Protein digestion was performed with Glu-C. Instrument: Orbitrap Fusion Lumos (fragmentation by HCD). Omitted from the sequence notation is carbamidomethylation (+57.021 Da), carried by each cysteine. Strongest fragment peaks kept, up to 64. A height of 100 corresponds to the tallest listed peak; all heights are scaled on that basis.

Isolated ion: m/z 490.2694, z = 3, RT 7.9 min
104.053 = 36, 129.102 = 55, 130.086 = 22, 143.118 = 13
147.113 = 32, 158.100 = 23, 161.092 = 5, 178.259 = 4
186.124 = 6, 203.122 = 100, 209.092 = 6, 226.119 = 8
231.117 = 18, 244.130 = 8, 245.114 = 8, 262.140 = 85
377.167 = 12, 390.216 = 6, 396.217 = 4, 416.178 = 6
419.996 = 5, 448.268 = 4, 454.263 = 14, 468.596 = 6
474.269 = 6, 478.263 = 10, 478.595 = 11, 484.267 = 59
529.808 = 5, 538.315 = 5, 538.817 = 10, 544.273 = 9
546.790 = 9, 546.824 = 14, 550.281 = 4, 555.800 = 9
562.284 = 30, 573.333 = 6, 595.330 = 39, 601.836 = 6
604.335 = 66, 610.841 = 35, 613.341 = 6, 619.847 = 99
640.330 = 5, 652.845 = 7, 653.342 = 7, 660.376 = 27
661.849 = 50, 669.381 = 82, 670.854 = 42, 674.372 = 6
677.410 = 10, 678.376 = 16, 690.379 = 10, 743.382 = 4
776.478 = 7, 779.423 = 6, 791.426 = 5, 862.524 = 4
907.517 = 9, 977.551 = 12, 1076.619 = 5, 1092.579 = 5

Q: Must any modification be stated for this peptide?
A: Nope.

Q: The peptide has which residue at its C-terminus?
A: K, that is, lysine.

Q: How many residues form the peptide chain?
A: 12 residues long.

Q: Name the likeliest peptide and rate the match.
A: MVYRKTKGKDDK, probability 99%

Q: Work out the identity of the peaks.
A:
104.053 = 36 [immonium M], 129.102 = 55 [y1-H2O+], 130.086 = 22 [y1-NH3+], 143.118 = 13 [none]
147.113 = 32 [y1+], 158.100 = 23 [none], 161.092 = 5 [none], 178.259 = 4 [none]
186.124 = 6 [internal KG], 203.122 = 100 [a2+], 209.092 = 6 [none], 226.119 = 8 [none]
231.117 = 18 [b2+], 244.130 = 8 [y2-H2O+], 245.114 = 8 [y2-NH3+], 262.140 = 85 [y2+]
377.167 = 12 [y3+], 390.216 = 6 [b6++], 396.217 = 4 [y7++], 416.178 = 6 [internal GKDD]
419.996 = 5 [none], 448.268 = 4 [internal YRK], 454.263 = 14 [b7++], 468.596 = 6 [none]
474.269 = 6 [none], 478.263 = 10 [none], 478.595 = 11 [none], 484.267 = 59 [precursor-H2O+++]
529.808 = 5 [none], 538.315 = 5 [y9++], 538.817 = 10 [none], 544.273 = 9 [y5-H2O+]
546.790 = 9 [none], 546.824 = 14 [b9++], 550.281 = 4 [b4+], 555.800 = 9 [none]
562.284 = 30 [y5+], 573.333 = 6 [none], 595.330 = 39 [b10-H2O++], 601.836 = 6 [none]
604.335 = 66 [b10++], 610.841 = 35 [y10-H2O++], 613.341 = 6 [none], 619.847 = 99 [y10++]
640.330 = 5 [none], 652.845 = 7 [b11-H2O++], 653.342 = 7 [b11-NH3++], 660.376 = 27 [none]
661.849 = 50 [b11++], 669.381 = 82 [y11++], 670.854 = 42 [none], 674.372 = 6 [none]
677.410 = 10 [none], 678.376 = 16 [b5+], 690.379 = 10 [y6+], 743.382 = 4 [none]
776.478 = 7 [none], 779.423 = 6 [b6+], 791.426 = 5 [y7+], 862.524 = 4 [none]
907.517 = 9 [b7+], 977.551 = 12 [none], 1076.619 = 5 [none], 1092.579 = 5 [none]

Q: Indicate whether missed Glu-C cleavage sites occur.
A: Count: 0.

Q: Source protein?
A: NF-kappa-B-activating protein (NKAP, Q8N5F7), residues 404 to 415.

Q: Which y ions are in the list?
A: y1, y2, y3, y5, y6, y7, y9, y10 and y11.